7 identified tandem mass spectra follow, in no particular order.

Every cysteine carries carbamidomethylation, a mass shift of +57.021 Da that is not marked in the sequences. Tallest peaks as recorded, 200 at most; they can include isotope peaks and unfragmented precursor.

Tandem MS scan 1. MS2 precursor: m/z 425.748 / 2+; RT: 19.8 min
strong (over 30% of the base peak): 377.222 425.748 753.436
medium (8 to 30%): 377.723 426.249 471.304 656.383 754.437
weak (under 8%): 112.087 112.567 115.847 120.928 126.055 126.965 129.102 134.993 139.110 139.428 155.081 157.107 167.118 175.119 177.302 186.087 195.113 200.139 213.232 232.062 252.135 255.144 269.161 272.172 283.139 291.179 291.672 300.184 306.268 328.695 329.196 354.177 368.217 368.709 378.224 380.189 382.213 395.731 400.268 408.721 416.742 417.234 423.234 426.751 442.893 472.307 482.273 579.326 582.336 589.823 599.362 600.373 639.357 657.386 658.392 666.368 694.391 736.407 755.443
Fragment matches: 175.12 y1 | 272.17 y2 | 400.27 y3 | 471.30 y4 | 599.36 y5 | 300.18 y5++ | 656.38 y6 | 328.70 y6++ | 753.44 y7 | 377.22 y7++ | 195.11 b2 | 252.14 b3 | 380.19 b4 | 579.33 b6 | 157.11 y1-H2O | 255.14 y2-NH3 | 582.34 y5-NH3 | 291.67 y5-NH3++ | 639.36 y6-NH3 | 736.41 y7-NH3 | 368.71 y7-NH3++ | 167.12 a2 | 416.74 p-H2O++ | 417.23 p-NH3++ | 425.75 p++ | 155.08 internal PG | 186.09 internal GQ | 200.14 internal AK | 283.14 internal PGQ | 354.18 internal PGQA | 482.27 internal PGQAK | 112.09 Imm-R-NH3 | 329.20 y6++ isotope | 377.72 y7++ isotope | 378.22 y7++ 2nd isotope | 426.25 p++ isotope | 426.75 p++ 2nd isotope | 472.31 y4 isotope | 657.39 y6 isotope | 658.39 y6 2nd isotope | 754.44 y7 isotope | 755.44 y7 2nd isotope
Shortlist:
1. PPGQAKPR (prob. 99%)
Modifications: none; Chemical formula: C37H63N13O10; Explained intensity: 95%; Cleavages seen: 7 of 7; Residues the ladder does not order: none

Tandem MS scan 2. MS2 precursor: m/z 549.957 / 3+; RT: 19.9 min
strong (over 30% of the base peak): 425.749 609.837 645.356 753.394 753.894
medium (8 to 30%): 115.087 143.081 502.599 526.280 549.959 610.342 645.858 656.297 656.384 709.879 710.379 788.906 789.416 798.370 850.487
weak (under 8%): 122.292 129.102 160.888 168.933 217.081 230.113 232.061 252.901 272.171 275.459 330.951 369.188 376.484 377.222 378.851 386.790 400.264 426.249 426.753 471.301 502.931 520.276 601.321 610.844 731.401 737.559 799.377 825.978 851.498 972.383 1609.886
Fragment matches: 272.17 y2 | 400.26 y3 | 471.30 y4 | 656.38 y6 | 377.22 y7++ | 850.49 y8 | 425.75 y8++ | 609.84 y11++ | 645.36 y12++ | 709.88 y13++ | 753.39 y14++ | 502.60 y14+++ | 788.91 y15++ | 526.28 y15+++ | 143.08 b2 | 230.11 b3 | 798.37 b8 | 601.32 y11-NH3++ | 115.09 a2 | 549.96 p+++ | 217.08 internal SE | 369.19 internal PRD | 426.25 y8++ isotope | 426.75 y8++ 2nd isotope | 502.93 y14+++ isotope | 610.34 y11++ isotope | 610.84 y11++ 2nd isotope | 645.86 y12++ isotope | 710.38 y13++ isotope | 753.89 y14++ isotope | 799.38 b8 isotope | 851.50 y8 isotope
Shortlist:
1. AASEAPRDPPGQAKPR (prob. 99%)
Modifications: none; Chemical formula: C69H114N24O23; Explained intensity: 88%; Cleavages seen: 11 of 15; Residues the ladder does not order: P6-D8, G11-Q12, P15-R16

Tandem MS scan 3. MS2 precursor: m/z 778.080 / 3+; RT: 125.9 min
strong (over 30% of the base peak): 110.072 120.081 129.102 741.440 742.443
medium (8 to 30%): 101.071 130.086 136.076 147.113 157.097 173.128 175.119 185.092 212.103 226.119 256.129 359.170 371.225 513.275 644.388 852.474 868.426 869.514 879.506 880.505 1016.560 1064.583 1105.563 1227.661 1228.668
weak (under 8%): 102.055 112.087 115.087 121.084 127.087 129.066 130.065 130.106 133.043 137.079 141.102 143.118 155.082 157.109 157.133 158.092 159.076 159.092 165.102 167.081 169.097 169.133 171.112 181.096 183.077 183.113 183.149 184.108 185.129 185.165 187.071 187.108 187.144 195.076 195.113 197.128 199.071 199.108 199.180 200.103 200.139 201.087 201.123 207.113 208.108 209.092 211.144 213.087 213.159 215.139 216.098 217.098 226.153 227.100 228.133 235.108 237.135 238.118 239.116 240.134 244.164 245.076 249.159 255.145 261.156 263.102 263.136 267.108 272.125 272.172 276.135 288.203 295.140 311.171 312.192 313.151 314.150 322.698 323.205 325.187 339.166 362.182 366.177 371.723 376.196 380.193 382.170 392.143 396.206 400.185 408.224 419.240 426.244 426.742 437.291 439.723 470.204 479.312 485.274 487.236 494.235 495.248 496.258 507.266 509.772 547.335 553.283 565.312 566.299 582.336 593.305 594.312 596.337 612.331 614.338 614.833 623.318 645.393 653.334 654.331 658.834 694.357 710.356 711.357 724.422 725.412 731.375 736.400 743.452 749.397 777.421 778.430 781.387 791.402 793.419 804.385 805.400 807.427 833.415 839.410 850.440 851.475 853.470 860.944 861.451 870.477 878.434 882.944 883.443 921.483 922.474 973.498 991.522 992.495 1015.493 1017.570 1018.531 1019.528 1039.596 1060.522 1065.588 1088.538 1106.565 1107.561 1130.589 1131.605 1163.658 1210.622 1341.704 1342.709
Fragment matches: 263.14 y2 | 419.24 y3 | 547.34 y4 | 644.39 y5 | 322.70 y5++ | 741.44 y6 | 371.23 y6++ | 1016.56 y8 | 1227.66 y10 | 614.34 y10++ | 1341.70 y11 | 860.94 y14++ | 185.09 b2 | 256.13 b3 | 313.15 b4 | 400.19 b5 | 612.33 b7 | 749.40 b8 | 878.43 b9 | 439.72 b9++ | 991.52 b10 | 496.26 b10++ | 1105.56 b11 | 553.28 b11++ | 658.83 b13++ | 724.42 y6-NH3 | 852.47 y7-NH3 | 1210.62 y10-NH3 | 167.08 b2-H2O | 238.12 b3-H2O | 295.14 b4-H2O | 382.17 b5-H2O | 731.38 b8-H2O | 973.50 b10-H2O | 1088.54 b11-NH3 | 593.31 b12-NH3++ | 157.10 a2 | 228.13 a3 | 850.44 a9 | 129.07 internal AG | 141.10 internal PA-CO | 169.10 internal PA | 173.13 internal SI-CO | 183.11 internal SI-H2O | 184.11 internal NP-CO | 185.17 internal IV-CO | 195.11 internal PP | 201.12 internal SI | 212.10 internal NP | 213.16 internal IV | 216.10 internal AGS | 226.12 internal QP | 226.15 internal PK | 237.14 internal VH | 239.12 internal HE-CO | 267.11 internal HE | 276.14 internal FQ | 325.19 internal LNP | 359.17 internal PNF | 362.18 internal HEL-H2O | 366.18 internal VHE | 380.19 internal HEL | 479.31 internal PPKR | 494.24 internal HELN | 101.07 Imm-Q | 102.06 Imm-E | 110.07 Imm-H | 112.09 Imm-R-NH3 | 120.08 Imm-F | 121.08 Imm-F isotope | 371.72 y6++ isotope | 645.39 y5 isotope | 742.44 y6 isotope | 743.45 y6 2nd isotope | 853.47 y7-NH3 isotope | 861.45 y14++ isotope | 1017.57 y8 isotope | 1106.57 b11 isotope | 1107.56 b11 2nd isotope | 1228.67 y10 isotope | 1342.71 y11 isotope
Shortlist:
1. SPAGSIVHELNPNFQPPKRPF (prob. 99%)
Modifications: none; Chemical formula: C107H162N30O29; Explained intensity: 55%; Cleavages seen: 15 of 20; Residues the ladder does not order: S1-P2, I6-V7, P12-N13, F14-Q15, P20-F21

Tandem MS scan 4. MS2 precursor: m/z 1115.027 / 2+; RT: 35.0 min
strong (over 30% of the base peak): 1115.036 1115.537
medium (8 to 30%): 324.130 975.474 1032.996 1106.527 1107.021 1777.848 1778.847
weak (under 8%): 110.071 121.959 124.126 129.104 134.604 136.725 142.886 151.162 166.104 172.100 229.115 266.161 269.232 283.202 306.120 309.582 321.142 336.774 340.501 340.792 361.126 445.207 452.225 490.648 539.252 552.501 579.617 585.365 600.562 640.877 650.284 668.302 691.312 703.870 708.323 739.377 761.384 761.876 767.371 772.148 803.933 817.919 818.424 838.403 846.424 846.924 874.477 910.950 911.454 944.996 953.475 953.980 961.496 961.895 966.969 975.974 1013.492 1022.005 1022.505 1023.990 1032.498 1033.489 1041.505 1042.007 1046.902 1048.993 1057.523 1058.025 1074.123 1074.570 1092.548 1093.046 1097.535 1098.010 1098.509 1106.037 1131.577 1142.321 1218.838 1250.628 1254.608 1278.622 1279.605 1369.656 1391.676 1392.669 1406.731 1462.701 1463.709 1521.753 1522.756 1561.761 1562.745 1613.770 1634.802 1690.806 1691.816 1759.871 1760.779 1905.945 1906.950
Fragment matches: 708.32 y6 | 1098.51 y9 | 1254.61 y10 | 1391.68 y11 | 1462.70 y12 | 1561.76 y13 | 1690.81 y14 | 1777.85 y15 | 1905.95 y16 | 953.48 y16++ | 1022.01 y17++ | 1057.52 y18++ | 324.13 b3 | 452.23 b4 | 539.25 b5 | 668.30 b6 | 767.37 b7 | 838.40 b8 | 975.47 b9 | 1131.58 b10 | 1278.62 b11 | 1406.73 b12 | 703.87 b12++ | 1521.75 b13 | 761.38 b13++ | 817.92 b14++ | 846.42 b15++ | 910.95 b16++ | 1032.50 b18++ | 1759.87 y15-H2O | 1013.49 y17-NH3++ | 1048.99 y18-NH3++ | 306.12 b3-H2O | 650.28 b6-H2O | 966.97 b17-NH3++ | 1023.99 b18-NH3++ | 739.38 a7 | 1106.04 p-H2O++ | 1106.53 p-NH3++ | 1115.04 p++ | 266.16 internal HK | 110.07 Imm-H | 818.42 b14++ isotope | 846.92 b15++ isotope | 911.45 b16++ isotope | 953.98 y16++ isotope | 1022.51 y17++ isotope | 1033.00 b18++ isotope | 1033.49 b18++ 2nd isotope | 1058.03 y18++ isotope | 1107.02 p-NH3++ isotope | 1115.54 p++ isotope | 1392.67 y11 isotope | 1463.71 y12 isotope | 1522.76 b13 isotope | 1691.82 y14 isotope | 1778.85 y15 isotope | 1906.95 y16 isotope
Shortlist:
1. DAHKSEVAHRFKDLGEENF (prob. 90%)
Modifications: none; Chemical formula: C97H145N29O32; Explained intensity: 88%; Cleavages seen: 17 of 18; Residues the ladder does not order: E17-N18

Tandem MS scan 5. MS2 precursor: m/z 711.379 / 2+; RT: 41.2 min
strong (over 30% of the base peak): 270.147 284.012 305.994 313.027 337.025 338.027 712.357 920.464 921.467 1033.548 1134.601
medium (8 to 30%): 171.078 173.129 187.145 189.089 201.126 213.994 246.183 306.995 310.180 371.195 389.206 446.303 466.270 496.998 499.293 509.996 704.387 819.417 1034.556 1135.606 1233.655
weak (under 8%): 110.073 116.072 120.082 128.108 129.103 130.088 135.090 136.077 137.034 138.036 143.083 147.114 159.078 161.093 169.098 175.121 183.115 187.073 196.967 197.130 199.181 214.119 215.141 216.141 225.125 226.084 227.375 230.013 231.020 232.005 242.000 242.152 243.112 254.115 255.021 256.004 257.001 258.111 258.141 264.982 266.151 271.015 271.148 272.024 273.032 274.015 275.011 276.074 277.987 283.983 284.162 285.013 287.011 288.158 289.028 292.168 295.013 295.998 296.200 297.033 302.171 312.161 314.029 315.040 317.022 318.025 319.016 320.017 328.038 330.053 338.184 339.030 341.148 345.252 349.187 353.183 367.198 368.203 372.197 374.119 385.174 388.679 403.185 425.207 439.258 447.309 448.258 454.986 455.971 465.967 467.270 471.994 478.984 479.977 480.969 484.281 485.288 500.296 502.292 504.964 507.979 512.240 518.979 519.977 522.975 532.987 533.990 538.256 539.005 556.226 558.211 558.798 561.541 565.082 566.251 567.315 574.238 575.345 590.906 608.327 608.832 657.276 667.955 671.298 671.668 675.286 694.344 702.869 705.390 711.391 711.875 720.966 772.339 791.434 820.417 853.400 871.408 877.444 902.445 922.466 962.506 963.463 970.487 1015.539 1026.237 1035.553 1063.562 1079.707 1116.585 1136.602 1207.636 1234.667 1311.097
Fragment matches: 147.11 y1 | 246.18 y2 | 345.25 y3 | 446.30 y4 | 575.35 y5 | 704.39 y6 | 819.42 y7 | 920.46 y8 | 1033.55 y9 | 1134.60 y10 | 1233.66 y11 | 189.09 b2 | 288.16 b3 | 389.21 b4 | 502.29 b5 | 129.10 y1-H2O | 130.09 y1-NH3 | 902.45 y8-H2O | 1015.54 y9-H2O | 1116.59 y10-H2O | 558.80 y10-H2O++ | 608.33 y11-H2O++ | 171.08 b2-H2O | 270.15 b3-H2O | 371.20 b4-H2O | 484.28 b5-H2O | 161.09 a2 | 702.87 p-NH3++ | 173.13 internal TV-CO | 183.12 internal TV-H2O | 187.15 internal TL-CO | 197.13 internal TL-H2O | 201.13 internal TV | 215.14 internal TL | 284.16 internal TVT-H2O | 302.17 internal TVT | 271.15 b3-H2O isotope | 372.20 b4-H2O isotope | 447.31 y4 isotope | 485.29 b5-H2O isotope | 705.39 y6 isotope | 820.42 y7 isotope | 921.47 y8 isotope | 922.47 y8 2nd isotope | 1034.56 y9 isotope | 1035.55 y9 2nd isotope | 1135.61 y10 isotope | 1136.60 y10 2nd isotope | 1234.67 y11 isotope
Shortlist:
1. STVTLTDEETVVK (prob. 99%)
Modifications: none; Chemical formula: C60H104N14O25; Explained intensity: 45%; Cleavages seen: 11 of 12; Residues the ladder does not order: S1-T2

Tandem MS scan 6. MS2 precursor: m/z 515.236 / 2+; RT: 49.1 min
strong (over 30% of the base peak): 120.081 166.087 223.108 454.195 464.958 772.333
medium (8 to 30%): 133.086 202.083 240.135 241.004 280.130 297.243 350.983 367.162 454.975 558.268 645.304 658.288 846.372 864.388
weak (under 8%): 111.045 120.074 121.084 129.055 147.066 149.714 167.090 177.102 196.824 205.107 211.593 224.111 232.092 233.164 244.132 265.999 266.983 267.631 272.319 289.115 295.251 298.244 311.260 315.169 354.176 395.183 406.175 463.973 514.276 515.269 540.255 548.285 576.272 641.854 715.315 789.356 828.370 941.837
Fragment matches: 166.09 y1 | 223.11 y2 | 280.13 y3 | 367.16 y4 | 454.20 y5 | 658.29 y7 | 715.32 y8 | 772.33 y9 | 315.17 b4 | 576.27 b7 | 864.39 b11 | 240.14 b3-H2O | 354.18 b5-H2O | 558.27 b7-H2O | 645.30 b8-H2O | 789.36 b10-H2O | 846.37 b11-H2O | 548.29 a7 | 202.08 internal SGG | 232.09 internal SSG | 289.12 internal SSGG | 120.08 Imm-F | 121.08 Imm-F isotope | 167.09 y1 isotope | 224.11 y2 isotope
Shortlist:
1. GSLGGGFSSGGF (prob. 99%)
Modifications: none; Chemical formula: C45H64N12O16; Explained intensity: 62%; Cleavages seen: 8 of 11; Residues the ladder does not order: G1-L3, G6-F7

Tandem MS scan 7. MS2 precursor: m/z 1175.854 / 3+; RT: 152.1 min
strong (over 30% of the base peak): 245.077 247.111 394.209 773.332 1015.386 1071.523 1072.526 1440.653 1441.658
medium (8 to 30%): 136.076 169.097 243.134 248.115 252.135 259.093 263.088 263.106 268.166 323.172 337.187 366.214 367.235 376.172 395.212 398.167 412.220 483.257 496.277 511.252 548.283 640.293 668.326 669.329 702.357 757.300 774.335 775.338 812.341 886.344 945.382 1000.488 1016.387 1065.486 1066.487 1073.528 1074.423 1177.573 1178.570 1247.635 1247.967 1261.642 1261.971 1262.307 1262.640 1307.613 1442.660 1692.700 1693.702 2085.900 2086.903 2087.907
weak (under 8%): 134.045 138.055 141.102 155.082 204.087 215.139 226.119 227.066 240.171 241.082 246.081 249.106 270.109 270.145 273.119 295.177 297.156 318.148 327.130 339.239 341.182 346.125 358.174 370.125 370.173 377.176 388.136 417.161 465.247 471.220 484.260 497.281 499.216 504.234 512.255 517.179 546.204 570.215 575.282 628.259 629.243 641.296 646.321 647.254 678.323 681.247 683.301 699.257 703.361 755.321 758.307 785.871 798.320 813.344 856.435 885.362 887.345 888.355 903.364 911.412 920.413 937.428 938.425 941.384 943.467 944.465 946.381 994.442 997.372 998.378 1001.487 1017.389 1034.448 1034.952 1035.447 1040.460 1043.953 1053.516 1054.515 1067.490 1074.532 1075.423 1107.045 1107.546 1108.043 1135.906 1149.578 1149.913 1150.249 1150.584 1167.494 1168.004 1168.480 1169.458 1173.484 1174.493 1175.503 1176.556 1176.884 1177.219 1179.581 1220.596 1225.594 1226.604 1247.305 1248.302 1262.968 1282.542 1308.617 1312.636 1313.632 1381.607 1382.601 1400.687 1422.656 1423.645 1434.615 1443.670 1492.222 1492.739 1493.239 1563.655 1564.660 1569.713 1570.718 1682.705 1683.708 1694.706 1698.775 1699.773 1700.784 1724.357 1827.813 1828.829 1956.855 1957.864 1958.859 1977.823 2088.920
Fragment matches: 134.05 y1 | 263.09 y2 | 376.17 y3 | 504.23 y5 | 773.33 y8 | 945.38 y10 | 1074.42 y11 | 1173.48 y12 | 1440.65 y15 | 169.10 b2 | 323.17 b4 | 394.21 b5 | 548.28 b7 | 702.36 b9 | 856.44 b11 | 943.47 b12 | 1000.49 b13 | 1071.52 b14 | 1225.59 b16 | 1312.64 b17 | 1698.78 b20 | 1827.81 b21 | 1956.86 b22 | 2085.90 b23 | 245.08 y2-H2O | 755.32 y8-H2O | 1053.52 b14-H2O | 141.10 a2 | 295.18 a4 | 366.21 a5 | 155.08 internal PG | 215.14 internal IE-CO | 226.12 internal PGA | 241.08 internal EE-H2O | 243.13 internal IE | 252.14 internal PPG | 259.09 internal EE | 268.17 internal PGL | 270.11 internal GDP | 273.12 internal GSQ | 327.13 internal GDPG | 367.24 internal PGLV | 370.13 internal EEE-H2O | 370.17 internal PGSQ | 388.14 internal EEE | 398.17 internal PGDGA | 496.28 internal PGLVE | 499.22 internal PGSQE | 511.25 internal PGDGAI | 517.18 internal EEEE | 628.26 internal PGSQEE | 246.08 y2-H2O isotope | 377.18 y3 isotope | 395.21 b5 isotope | 497.28 internal PGLVE isotope | 512.26 internal PGDGAI isotope | 703.36 b9 isotope | 774.34 y8 isotope | 775.34 y8 2nd isotope | 944.47 b12 isotope | 946.38 y10 isotope | 1001.49 b13 isotope | 1054.52 b14-H2O isotope | 1072.53 b14 isotope | 1073.53 b14 2nd isotope | 1074.53 b14 3rd isotope | 1075.42 y11 isotope | 1174.49 y12 isotope | 1175.50 y12 2nd isotope | 1226.60 b16 isotope | 1313.63 b17 isotope | 1441.66 y15 isotope | 1442.66 y15 2nd isotope | 1443.67 y15 3rd isotope | 1699.77 b20 isotope | 1700.78 b20 2nd isotope | 1828.83 b21 isotope | 1957.86 b22 isotope | 1958.86 b22 2nd isotope | 2086.90 b23 isotope | 2087.91 b23 2nd isotope | 2088.92 b23 3rd isotope
Shortlist:
1. APPGAPGPGPGSGAPGSQEEEEEPGLVEGDPGDGAIED (prob. 99%)
Modifications: none; Chemical formula: C147H221N39O62; Explained intensity: 54%; Cleavages seen: 23 of 37; Residues the ladder does not order: A1-P2, P3-G4, P6-G7, P8-G9, P10-G11, P15-G16, Q18-E20, P24-L26, G29-D30, P31-D33, G34-A35

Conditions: The sample originates from Homo sapiens. The fragmentation method was HCD.